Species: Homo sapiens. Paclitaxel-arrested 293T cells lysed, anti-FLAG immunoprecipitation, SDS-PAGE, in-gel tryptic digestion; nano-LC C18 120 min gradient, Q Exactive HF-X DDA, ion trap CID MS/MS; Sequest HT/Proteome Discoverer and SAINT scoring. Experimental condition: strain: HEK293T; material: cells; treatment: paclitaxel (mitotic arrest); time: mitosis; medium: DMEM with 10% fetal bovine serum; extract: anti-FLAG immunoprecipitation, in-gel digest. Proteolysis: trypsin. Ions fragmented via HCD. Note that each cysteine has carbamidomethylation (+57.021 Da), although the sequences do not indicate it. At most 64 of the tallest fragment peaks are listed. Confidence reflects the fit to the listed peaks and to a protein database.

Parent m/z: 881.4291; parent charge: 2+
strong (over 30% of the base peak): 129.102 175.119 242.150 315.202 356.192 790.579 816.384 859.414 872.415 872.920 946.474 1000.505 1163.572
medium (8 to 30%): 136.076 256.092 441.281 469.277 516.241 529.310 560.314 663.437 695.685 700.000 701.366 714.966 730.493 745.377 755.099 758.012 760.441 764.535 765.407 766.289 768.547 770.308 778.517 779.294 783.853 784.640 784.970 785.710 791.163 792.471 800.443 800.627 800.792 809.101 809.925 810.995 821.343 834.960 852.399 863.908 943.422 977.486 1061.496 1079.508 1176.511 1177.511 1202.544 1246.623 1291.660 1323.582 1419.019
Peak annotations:
m/z 175.12: y_1 +R
m/z 560.31: y_6
m/z 946.47: y_9 +WAE
m/z 1061.50: y_10 +D
m/z 1246.62: y_12 +GK
m/z 516.24: b_4
m/z 816.38: b_7 +GKD
m/z 1202.54: b_10 +WAE
m/z 872.92: p-NH3++
Suggested sequence: TREEGKDWAEAVGASR - highly likely
Modified residues: none
Molecular formula: C73H116N24O27
Calculated mass: 1760.8442 Da
Precursor error: -0.3 ppm
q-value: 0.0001
Source protein: Protein PRRC2B (PRRC2B, Q5JSZ5)
Order not shown by the fragments: T1-E4, G5-K6, W8-E10, A11-S15